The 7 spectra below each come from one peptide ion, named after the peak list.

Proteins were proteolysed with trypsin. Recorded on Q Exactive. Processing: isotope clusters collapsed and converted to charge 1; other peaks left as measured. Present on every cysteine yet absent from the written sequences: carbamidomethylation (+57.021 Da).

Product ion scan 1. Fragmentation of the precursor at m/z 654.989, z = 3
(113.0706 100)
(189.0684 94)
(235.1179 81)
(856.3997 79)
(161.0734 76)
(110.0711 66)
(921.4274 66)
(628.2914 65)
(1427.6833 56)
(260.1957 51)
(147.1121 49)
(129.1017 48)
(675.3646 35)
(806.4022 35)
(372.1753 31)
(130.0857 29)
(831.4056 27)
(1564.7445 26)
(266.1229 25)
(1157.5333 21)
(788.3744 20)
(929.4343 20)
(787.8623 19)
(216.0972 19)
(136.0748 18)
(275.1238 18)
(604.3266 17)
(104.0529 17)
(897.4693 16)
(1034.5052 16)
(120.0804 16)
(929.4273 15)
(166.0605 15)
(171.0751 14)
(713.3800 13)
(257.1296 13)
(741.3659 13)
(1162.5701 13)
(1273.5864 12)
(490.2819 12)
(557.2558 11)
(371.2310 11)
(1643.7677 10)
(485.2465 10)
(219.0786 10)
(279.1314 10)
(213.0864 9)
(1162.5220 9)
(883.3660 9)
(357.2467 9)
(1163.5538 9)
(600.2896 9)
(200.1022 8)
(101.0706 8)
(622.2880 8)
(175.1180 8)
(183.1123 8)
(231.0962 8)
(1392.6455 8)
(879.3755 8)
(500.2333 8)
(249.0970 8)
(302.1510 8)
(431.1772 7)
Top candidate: GMIPHHQGAIDMANTELK (confidence 0.99)
Molecular formula: C83H135N25O26S2 | Calculated mass: 1961.9452 Da | Matched intensity: 70% | Bond coverage: 14 of 17
Peak assignments: 101.0706 is Imm-Q, 104.0529 is Imm-M, 110.0711 is Imm-H, 129.1017 is y1-H2O, 130.0857 is y1-NH3, 147.1121 is y1, 161.0734 is a2, 189.0684 is b2, 213.0864 is int(TE-H2O), 216.0972 is int(NT), 231.0962 is int(TE), 235.1179 is int(PH), 260.1957 is y2, 266.1229 is int(HQ), 275.1238 is int(HH), 302.1510 is b3, 371.2310 is y3-H2O, 372.1753 is int(PHH), 490.2819 is y4, 500.2333 is int(PHHQ), 557.2558 is int(PHHQG), 604.3266 is y5, 628.2914 is int(PHHQGA), 675.3646 is y6, 787.8623 is b15 2+, 806.4022 is y7, 831.4056 is y15 2+, 921.4274 is y8, 929.4343 is b9, 1034.5052 is y9, 1157.5333 is b11, 1162.5701 is y11, 1427.6833 is y13, 1564.7445 is y14, 1643.7677 is y15-H2O

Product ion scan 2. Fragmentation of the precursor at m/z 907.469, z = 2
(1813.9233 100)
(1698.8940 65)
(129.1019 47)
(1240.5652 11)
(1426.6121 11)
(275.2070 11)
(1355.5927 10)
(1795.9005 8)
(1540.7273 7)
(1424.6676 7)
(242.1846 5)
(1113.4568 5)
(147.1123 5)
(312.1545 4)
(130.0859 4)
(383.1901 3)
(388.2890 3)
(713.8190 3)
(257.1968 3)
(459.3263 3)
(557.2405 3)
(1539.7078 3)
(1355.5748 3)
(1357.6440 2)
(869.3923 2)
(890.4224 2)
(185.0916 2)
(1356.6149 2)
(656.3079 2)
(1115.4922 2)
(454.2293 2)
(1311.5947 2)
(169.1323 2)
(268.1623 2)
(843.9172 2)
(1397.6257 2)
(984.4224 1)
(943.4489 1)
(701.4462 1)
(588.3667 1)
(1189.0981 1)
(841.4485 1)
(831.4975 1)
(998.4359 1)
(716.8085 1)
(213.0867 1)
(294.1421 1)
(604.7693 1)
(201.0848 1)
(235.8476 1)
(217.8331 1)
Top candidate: DPVAAGSRDDEIEALKK (confidence 0.99)
Molecular formula: C76H128N22O29 | Calculated mass: 1812.9218 Da | Matched intensity: 81% | Bond coverage: 13 of 16
Peak assignments: 129.1019 is y1-H2O, 130.0859 is y1-NH3, 147.1123 is y1, 185.0916 is a2, 213.0867 is b2, 257.1968 is y2-H2O, 268.1623 is int(PVA), 275.2070 is y2, 294.1421 is b3-H2O, 312.1545 is b3, 383.1901 is b4, 388.2890 is y3, 454.2293 is b5, 459.3263 is y4, 557.2405 is b11 2+, 588.3667 is y5, 604.7693 is b12-H2O 2+, 701.4462 is y6, 713.8190 is b14 2+, 841.4485 is y16-NH3 2+, 869.3923 is b9, 984.4224 is b10, 1113.4568 is b11, 1355.5927 is b13, 1426.6121 is b14, 1539.7078 is b15, 1698.8940 is y16, 1813.9233 is parent

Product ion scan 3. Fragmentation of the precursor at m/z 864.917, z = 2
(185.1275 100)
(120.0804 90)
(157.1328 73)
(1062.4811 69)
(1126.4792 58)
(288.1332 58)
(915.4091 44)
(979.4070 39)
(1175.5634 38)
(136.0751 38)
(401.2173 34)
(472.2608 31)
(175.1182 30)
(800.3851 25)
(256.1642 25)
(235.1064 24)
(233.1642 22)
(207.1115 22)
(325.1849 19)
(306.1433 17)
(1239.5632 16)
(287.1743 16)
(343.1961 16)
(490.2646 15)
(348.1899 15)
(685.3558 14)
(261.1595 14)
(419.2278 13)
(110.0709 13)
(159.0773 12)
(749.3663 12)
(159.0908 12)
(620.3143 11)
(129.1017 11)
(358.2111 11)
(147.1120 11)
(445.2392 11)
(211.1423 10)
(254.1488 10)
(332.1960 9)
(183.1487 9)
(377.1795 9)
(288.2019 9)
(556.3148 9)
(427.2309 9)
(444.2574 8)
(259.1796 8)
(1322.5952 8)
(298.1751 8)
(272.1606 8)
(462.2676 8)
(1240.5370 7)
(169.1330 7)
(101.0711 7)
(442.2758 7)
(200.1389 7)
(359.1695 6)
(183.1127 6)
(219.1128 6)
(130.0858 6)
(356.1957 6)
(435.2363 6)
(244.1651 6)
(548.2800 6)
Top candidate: ALASFLFDDENAM(+15.99)IR (confidence 0.99)
Molecular formula: C76H117N19O25S | Calculated mass: 1727.8189 Da | Matched intensity: 73% | Bond coverage: 10 of 14
Peak assignments: 120.0804 is Imm-F, 157.1328 is a2, 159.0773 is int(AS), 175.1182 is y1, 185.1275 is b2, 207.1115 is int(SF-CO), 233.1642 is int(FL-CO), 235.1064 is int(SF), 254.1488 is int(LAS-H2O), 256.1642 is b3, 261.1595 is int(FL), 272.1606 is int(LAS), 288.1332 is int(ASF-H2O), 288.2019 is y2, 306.1433 is int(ASF), 325.1849 is b4-H2O, 343.1961 is b4, 348.1899 is int(SFL), 419.2278 is int(LASF), 435.2363 is y3, 442.2758 is y4-CH4SO, 462.2676 is a5, 490.2646 is b5, 556.3148 is y5-CH4SO, 620.3143 is y5, 685.3558 is y6-CH4SO, 800.3851 is y7-CH4SO, 915.4091 is y8-CH4SO, 979.4070 is y8, 1062.4811 is y9-CH4SO, 1126.4792 is y9, 1175.5634 is y10-CH4SO, 1239.5632 is y10

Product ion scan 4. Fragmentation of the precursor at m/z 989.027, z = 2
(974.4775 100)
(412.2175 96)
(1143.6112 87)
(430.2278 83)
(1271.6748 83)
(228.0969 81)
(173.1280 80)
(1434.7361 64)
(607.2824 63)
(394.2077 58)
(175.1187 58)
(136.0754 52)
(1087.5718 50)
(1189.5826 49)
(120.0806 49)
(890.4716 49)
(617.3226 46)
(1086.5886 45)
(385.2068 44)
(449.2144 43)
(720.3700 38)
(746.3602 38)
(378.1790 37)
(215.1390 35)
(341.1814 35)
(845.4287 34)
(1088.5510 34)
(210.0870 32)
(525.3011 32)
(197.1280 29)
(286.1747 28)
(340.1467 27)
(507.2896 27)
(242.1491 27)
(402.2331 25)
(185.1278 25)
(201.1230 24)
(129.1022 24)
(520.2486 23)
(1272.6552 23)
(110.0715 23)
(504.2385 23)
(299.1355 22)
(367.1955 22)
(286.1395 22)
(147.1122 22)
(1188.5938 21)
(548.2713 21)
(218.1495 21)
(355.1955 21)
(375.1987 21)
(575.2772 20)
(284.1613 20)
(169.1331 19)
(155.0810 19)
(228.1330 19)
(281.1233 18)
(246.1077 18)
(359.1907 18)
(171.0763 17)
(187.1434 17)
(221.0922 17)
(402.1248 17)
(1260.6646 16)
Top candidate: GSTLAIYGAGPVGLLSAACAK (confidence 0.99)
Molecular formula: C87H145N23O27S | Calculated mass: 1976.0401 Da | Matched intensity: 55% | Bond coverage: 15 of 20
Peak assignments: 129.1022 is y1-H2O, 136.0754 is Imm-Y, 147.1122 is y1, 155.0810 is int(GP), 169.1331 is int(PV-CO), 185.1278 is int(LA), 187.1434 is int(TL-CO), 197.1280 is int(PV), 201.1230 is y2-NH3, 215.1390 is int(TL), 218.1495 is y2, 221.0922 is int(YG), 228.0969 is b3-H2O, 246.1077 is b3, 286.1747 is int(TLA), 341.1814 is b4-H2O, 359.1907 is b4, 378.1790 is y3, 402.2331 is a5, 412.2175 is b5-H2O, 430.2278 is b5, 449.2144 is y4, 520.2486 is y5, 525.3011 is b6-H2O, 607.2824 is y6, 720.3700 is y7, 890.4716 is y9, 1086.5886 is y11, 1087.5718 is b12, 1143.6112 is y12, 1271.6748 is y14, 1434.7361 is y15

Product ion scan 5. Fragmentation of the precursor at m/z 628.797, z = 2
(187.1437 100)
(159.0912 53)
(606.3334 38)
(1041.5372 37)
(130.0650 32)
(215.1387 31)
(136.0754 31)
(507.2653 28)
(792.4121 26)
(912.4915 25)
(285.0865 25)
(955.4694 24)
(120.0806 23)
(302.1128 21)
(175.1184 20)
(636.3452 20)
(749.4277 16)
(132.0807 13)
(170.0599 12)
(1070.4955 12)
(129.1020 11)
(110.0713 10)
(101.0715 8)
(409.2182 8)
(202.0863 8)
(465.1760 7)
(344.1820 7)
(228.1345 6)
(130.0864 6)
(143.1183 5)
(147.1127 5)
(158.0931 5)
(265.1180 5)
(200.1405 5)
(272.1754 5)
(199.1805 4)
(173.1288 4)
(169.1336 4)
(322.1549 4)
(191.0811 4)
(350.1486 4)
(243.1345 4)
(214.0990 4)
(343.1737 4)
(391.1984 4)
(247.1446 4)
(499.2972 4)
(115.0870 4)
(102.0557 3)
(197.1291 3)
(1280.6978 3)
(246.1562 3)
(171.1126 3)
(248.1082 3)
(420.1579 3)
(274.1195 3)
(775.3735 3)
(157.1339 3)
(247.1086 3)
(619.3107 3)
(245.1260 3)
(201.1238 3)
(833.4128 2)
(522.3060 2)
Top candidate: WDYWVFNAR (confidence 0.99)
Molecular formula: C62H77N15O14 | Calculated mass: 1255.5774 Da | Matched intensity: 38% | Bond coverage: 7 of 8
Peak assignments: 120.0806 is Imm-F, 136.0754 is Imm-Y, 158.0931 is y1-NH3, 159.0912 is Imm-W, 175.1184 is y1, 246.1562 is y2, 274.1195 is a2, 302.1128 is b2, 343.1737 is y3-NH3, 465.1760 is b3, 507.2653 is y4, 606.3334 is y5, 792.4121 is y6, 955.4694 is y7, 1070.4955 is y8

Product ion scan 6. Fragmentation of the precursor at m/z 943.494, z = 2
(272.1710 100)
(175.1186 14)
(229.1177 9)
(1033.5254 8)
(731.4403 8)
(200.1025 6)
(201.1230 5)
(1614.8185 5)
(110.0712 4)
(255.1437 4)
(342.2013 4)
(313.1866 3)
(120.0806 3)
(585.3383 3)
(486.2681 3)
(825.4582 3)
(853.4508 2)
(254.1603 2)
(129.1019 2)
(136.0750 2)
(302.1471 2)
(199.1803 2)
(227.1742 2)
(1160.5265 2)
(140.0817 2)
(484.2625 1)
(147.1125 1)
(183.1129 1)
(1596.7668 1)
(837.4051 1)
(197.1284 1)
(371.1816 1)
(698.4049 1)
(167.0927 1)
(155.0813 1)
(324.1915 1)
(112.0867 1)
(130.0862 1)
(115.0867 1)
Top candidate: EVIIGFGHPVYTVSDPR (confidence 0.90)
Molecular formula: C87H132N22O25 | Calculated mass: 1884.9734 Da | Matched intensity: 80% | Bond coverage: 6 of 16
Peak assignments: 110.0712 is Imm-H, 112.0867 is Imm-R-NH3, 120.0806 is Imm-F, 136.0750 is Imm-Y, 175.1186 is y1, 197.1284 is int(PV), 199.1803 is int(II-CO), 201.1230 is a2, 227.1742 is int(II), 229.1177 is b2, 254.1603 is y2-H2O, 255.1437 is y2-NH3, 272.1710 is y2, 324.1915 is b3-H2O, 342.2013 is b3, 825.4582 is a8, 837.4051 is y7, 853.4508 is b8, 1033.5254 is y9, 1614.8185 is b15

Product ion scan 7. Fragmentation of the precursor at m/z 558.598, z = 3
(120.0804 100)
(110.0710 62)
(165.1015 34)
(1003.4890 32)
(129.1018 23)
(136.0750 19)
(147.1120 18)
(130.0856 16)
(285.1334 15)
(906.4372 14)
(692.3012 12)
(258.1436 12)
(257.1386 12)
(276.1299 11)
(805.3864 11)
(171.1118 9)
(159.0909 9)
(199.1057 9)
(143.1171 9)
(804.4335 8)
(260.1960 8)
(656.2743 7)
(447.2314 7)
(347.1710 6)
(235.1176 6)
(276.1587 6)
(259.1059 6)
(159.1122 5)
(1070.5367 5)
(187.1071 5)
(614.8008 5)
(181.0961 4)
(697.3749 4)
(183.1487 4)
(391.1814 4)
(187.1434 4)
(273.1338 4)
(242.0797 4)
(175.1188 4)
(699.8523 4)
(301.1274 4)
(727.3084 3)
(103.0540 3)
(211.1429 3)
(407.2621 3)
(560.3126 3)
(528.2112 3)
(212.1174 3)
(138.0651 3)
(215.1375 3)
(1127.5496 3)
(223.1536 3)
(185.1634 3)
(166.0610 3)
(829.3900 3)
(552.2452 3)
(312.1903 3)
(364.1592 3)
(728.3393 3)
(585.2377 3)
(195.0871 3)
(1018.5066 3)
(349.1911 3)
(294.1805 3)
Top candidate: HFQDGAASYHINWK (confidence 0.99)
Molecular formula: C77H104N22O21 | Calculated mass: 1672.7746 Da | Matched intensity: 55% | Bond coverage: 9 of 13
Peak assignments: 110.0710 is Imm-H, 120.0804 is Imm-F, 129.1018 is y1-H2O, 130.0856 is y1-NH3, 136.0750 is Imm-Y, 147.1120 is y1, 159.0909 is Imm-W, 257.1386 is a2, 273.1338 is int(YH-CO), 276.1299 is int(FQ), 285.1334 is b2, 301.1274 is int(YH), 349.1911 is y5 2+, 364.1592 is b7 2+, 447.2314 is y3, 528.2112 is b4, 560.3126 is y4, 585.2377 is b5, 656.2743 is b6, 697.3749 is y5, 727.3084 is b7, 1018.5066 is y8